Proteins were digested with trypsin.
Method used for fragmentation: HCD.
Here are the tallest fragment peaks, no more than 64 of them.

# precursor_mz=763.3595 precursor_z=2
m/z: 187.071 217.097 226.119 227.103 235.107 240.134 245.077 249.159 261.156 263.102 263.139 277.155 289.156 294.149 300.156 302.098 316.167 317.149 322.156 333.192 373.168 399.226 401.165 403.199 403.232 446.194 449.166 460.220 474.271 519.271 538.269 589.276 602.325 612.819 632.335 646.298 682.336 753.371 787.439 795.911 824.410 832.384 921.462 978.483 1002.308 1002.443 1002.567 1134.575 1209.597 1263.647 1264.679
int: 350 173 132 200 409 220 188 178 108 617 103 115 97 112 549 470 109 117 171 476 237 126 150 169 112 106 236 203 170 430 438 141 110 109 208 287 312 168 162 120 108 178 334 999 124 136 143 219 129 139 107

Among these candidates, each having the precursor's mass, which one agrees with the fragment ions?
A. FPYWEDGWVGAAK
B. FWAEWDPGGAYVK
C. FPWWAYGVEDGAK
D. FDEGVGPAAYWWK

Answer: D (FDEGVGPAAYWWK). Looking at matched b and y ions, we get 0 for A, 0 for B, 0 for C and 10 for D.

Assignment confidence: 99%
Labelled peaks:
226.12 → int. GPA
235.11 → a2+
240.13 → int. PAA
263.10 → b2+
302.10 → int. DEG
316.17 → y2-NH3+
333.19 → y2+
401.17 → int. DEGV
403.20 → int. PAAY
449.17 → b4+
519.27 → y3+
589.28 → int. PAAYW
682.34 → y4+
753.37 → y5+
824.41 → y6+
921.46 → y7+
978.48 → y8+
1134.58 → y10+